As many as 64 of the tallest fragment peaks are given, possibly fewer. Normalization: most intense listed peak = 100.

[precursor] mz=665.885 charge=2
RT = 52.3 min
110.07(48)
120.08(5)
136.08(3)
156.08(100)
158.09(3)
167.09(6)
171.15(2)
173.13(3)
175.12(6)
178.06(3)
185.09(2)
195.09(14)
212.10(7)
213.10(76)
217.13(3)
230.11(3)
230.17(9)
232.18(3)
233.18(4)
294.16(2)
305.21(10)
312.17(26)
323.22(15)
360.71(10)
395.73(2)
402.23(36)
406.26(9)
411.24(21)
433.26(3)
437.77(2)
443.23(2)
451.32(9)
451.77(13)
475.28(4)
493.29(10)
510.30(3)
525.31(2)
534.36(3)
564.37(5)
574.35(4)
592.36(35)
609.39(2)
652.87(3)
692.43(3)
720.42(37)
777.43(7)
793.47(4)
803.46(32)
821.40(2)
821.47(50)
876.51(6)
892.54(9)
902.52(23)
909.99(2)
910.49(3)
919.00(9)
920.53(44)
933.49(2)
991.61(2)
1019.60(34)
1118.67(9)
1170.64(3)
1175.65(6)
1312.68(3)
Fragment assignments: y1 (156.08), y2 (213.10), y3 (312.17), y4 (411.24), y5 (510.30), b1 (406.26), b2 (493.29), b3 (592.36), b4 (720.42), b5 (821.47), b6 (920.53), b7 (1019.60), b8 (1118.67), y2-18 (195.09), y3-18 (294.16), b2-18 (475.28), b3-18 (574.35), b5-18 (803.46), b6-18 (902.52), a3 (564.37), a4 (692.43), a5 (793.47), a6 (892.54), a7 (991.61), internal-QT-18 (212.10), internal-QT (230.11), immonium H (110.07), tag ion (305.21)
Candidates, best first:
1. (+304.21)-TSVQTVVVGH | 0.99
Theoretical neutral mass: 1329.7577 Da | Termini: one end was not made by the enzyme | Order taken from the database: none

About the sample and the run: Species: Homo sapiens. Proteolytic enzyme: trypsin. The spectra come from Orbitrap Exploris 480, and fragmentation was by HCD.